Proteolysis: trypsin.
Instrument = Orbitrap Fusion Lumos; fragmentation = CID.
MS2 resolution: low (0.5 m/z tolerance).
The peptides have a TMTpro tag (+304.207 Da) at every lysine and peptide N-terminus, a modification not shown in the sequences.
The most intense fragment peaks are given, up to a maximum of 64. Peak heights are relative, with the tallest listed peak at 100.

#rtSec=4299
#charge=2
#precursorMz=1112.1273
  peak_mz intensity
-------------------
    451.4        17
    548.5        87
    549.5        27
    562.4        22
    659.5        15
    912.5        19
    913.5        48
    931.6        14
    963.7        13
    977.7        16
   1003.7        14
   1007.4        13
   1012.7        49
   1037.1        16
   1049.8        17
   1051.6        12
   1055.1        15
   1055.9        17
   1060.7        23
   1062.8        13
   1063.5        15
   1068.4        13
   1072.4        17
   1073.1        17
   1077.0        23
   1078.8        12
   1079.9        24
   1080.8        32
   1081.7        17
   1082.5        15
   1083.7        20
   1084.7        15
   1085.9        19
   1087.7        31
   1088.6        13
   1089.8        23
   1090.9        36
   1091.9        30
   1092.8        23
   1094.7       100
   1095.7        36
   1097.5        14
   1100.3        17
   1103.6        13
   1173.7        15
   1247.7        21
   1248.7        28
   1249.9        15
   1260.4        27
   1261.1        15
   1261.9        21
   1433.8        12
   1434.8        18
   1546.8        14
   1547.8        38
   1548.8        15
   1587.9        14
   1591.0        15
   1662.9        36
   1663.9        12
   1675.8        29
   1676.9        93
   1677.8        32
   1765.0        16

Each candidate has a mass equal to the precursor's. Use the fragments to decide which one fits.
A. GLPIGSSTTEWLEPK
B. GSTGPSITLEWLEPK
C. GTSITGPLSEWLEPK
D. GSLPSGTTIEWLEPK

Final answer: D, GSLPSGTTIEWLEPK.

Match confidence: confident
Annotation: 451.4 [y1] | 548.5 [y2] | 549.5 [y2 isotope] | 562.4 [b3] | 659.5 [b4] | 931.6 [y14++] | 1087.7 [y6-H2O] | 1088.6 [y6-H2O isotope] | 1247.7 [b10] | 1433.8 [b11] | 1546.8 [b12] | 1547.8 [y11-NH3] | 1548.8 [y11-NH3 isotope] | 1675.8 [b13]